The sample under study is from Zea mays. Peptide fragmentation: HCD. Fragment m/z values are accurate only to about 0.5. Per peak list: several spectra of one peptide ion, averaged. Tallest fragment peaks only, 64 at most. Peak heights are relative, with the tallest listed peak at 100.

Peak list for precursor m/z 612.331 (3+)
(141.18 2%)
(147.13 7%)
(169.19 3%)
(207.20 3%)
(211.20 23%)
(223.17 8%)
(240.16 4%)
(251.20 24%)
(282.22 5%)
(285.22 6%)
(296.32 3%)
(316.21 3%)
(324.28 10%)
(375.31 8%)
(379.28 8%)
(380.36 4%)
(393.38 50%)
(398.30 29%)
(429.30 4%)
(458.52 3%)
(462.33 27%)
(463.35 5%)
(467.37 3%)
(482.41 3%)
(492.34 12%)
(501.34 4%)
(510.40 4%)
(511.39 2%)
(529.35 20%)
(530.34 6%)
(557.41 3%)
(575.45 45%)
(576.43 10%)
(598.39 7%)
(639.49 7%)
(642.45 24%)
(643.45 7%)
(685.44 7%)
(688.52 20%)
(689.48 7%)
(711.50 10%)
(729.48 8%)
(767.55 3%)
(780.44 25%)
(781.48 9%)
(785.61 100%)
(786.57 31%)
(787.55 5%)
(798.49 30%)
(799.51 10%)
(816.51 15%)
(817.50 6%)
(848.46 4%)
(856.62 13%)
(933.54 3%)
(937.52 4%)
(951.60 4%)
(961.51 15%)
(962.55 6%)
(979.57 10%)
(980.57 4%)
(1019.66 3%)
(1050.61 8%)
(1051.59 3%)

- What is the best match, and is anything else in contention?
  IHFMLSSYAPIISVEK
Assignment confidence: 0.99

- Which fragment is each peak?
  147.13 y1+ | 375.31 y3+ | 462.33 y4+ | 575.45 y5+ | 688.52 y6+ | 785.61 y7+ | 393.38 y7++ | 856.62 y8+ | 1019.66 y9+ | 510.40 y9++ | 251.20 b2+ | 398.30 b3+ | 529.35 b4+ | 642.45 b5+ | 729.48 b6+ | 816.51 b7+ | 979.57 b8+ | 1050.61 b9+ | 780.44 b14++ | 557.41 y5-H2O+ | 767.55 y7-H2O+ | 711.50 b6-H2O+ | 798.49 b7-H2O+ | 961.51 b8-H2O+ | 463.35 y4+ isotope | 530.34 b4+ isotope | 576.43 y5+ isotope | 643.45 b5+ isotope | 689.48 y6+ isotope | 786.57 y7+ isotope | 799.51 b7-H2O+ isotope | 817.50 b7+ isotope | 962.55 b8-H2O+ isotope | 980.57 b8+ isotope | 1051.59 b9+ isotope

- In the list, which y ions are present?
  y1, y3, y4, y5, y6, y7, y8 and y9.

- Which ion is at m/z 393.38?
  The ion y7++ gives the peak at m/z 393.38; it corresponds to the last 7 residues (PIISVEK), charge 2+.

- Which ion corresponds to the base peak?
  It is y7+ at m/z 785.61: the last 7 residues (PIISVEK), charge 1+.